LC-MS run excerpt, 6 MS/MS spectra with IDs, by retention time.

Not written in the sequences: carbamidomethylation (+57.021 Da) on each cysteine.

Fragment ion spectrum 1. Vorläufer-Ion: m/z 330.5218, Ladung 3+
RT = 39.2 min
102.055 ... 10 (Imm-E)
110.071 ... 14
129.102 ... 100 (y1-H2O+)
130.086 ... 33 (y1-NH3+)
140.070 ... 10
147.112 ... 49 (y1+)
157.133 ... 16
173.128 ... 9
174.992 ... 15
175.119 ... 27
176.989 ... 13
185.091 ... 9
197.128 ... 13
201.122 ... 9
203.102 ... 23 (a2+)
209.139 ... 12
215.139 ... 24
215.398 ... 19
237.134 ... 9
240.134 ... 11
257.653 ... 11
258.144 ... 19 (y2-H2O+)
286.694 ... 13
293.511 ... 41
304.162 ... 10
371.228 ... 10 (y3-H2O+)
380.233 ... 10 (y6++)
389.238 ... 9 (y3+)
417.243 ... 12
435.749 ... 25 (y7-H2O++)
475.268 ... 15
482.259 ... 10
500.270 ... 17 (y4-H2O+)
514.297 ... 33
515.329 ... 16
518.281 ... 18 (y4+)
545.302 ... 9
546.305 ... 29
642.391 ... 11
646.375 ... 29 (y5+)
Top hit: TEIKELEK
Confidence: 0.99
Not ruled out: none found
Modified residues: none
Monoisotopic mass: 988.5441 Da

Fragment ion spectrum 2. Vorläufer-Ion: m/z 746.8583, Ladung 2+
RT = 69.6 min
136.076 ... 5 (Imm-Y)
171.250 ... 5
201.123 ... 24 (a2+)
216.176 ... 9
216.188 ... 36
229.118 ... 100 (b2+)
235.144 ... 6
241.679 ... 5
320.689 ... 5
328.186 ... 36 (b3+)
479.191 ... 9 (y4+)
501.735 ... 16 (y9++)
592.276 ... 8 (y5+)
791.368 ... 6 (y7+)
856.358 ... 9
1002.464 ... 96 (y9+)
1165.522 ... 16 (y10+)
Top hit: VEVYPNAQLCGDK
Confidence: 0.99
Not ruled out: none found
Modified residues: only the fixed ones
Monoisotopic mass: 1491.7028 Da

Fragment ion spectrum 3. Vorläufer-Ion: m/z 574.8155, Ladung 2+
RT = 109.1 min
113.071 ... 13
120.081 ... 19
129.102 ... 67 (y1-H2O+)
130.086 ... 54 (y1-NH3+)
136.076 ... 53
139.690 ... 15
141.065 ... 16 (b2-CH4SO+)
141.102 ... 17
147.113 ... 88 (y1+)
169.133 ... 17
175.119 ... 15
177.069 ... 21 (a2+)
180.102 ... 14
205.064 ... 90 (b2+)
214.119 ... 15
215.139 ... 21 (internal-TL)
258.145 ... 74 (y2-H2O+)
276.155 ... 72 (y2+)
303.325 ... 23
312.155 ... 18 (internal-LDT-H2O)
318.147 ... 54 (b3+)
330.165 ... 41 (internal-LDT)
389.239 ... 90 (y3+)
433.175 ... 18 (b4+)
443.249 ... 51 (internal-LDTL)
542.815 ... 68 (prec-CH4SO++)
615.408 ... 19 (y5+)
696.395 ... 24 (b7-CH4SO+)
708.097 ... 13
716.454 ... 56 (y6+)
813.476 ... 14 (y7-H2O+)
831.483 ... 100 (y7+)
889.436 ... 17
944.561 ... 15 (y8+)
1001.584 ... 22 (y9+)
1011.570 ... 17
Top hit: M[+15.9949]GLDTLIIEK
Confidence: 0.99
Not ruled out: none found
Modified residues: oxidation on M1
Monoisotopic mass: 1147.6159 Da

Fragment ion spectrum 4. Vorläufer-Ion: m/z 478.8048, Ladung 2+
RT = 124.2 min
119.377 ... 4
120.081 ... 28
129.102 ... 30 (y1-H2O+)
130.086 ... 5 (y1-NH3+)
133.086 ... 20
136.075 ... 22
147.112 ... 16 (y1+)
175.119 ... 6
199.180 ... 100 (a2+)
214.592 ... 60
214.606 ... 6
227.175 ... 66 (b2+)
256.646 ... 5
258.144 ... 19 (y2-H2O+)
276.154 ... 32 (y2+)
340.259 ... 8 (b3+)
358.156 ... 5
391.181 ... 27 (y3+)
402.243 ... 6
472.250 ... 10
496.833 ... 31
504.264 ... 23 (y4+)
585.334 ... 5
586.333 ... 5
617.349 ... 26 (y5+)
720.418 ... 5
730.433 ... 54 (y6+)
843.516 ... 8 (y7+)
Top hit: LLILIDEK
Confidence: 0.99
Not ruled out: none found
Modified residues: none
Monoisotopic mass: 955.5954 Da

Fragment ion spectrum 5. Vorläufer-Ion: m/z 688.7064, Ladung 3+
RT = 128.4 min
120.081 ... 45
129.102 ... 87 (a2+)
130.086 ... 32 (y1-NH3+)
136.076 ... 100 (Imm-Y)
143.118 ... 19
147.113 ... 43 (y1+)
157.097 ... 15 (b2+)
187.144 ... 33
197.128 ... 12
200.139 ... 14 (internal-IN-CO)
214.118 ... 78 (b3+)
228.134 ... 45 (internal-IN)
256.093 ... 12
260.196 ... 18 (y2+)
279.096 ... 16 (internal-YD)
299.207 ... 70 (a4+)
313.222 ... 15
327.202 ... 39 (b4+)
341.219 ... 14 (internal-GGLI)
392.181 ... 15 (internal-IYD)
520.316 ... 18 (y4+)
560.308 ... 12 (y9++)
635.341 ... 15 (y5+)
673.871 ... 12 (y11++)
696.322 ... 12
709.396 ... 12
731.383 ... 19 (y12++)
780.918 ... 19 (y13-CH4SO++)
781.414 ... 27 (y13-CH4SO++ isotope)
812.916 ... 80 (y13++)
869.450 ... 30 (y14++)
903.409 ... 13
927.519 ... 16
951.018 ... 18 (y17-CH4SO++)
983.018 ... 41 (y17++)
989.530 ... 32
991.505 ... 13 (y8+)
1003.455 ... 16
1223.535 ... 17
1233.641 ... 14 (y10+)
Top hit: VGGLIYDINKEQVDLM[+15.9949]LK
Confidence: 0.99
Not ruled out: none found
Modified residues: oxidation on M16
Monoisotopic mass: 2063.0973 Da

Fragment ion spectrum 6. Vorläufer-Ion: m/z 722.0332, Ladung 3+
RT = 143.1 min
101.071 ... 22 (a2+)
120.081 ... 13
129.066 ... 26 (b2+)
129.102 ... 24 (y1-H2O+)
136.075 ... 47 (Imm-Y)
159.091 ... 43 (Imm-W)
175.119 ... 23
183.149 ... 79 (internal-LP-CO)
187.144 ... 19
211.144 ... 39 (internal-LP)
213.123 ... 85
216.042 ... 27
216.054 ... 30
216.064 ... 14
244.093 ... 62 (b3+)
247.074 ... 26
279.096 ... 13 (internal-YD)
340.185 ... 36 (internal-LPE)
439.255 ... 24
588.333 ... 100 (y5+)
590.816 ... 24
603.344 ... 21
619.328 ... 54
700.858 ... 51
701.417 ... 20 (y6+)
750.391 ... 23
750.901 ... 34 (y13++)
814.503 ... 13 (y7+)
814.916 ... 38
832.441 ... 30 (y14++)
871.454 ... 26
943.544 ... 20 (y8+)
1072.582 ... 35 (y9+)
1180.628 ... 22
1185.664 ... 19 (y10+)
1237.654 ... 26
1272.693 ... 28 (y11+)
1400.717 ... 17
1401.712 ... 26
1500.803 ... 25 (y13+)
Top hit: GADAWYDLSIEELLPESKK
Confidence: 0.99
Not ruled out: none found
Modified residues: none
Monoisotopic mass: 2163.0736 Da

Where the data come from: Organism: Nautilia sp. PV-1. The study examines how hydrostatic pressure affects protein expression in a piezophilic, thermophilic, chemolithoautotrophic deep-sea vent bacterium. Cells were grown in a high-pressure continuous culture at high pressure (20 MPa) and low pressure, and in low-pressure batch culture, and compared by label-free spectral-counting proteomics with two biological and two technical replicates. The sample: strain: PV-1; material: cells; genome: NZ_CP026530. Digestion protease: trypsin. Source instrument: Q Exactive HF.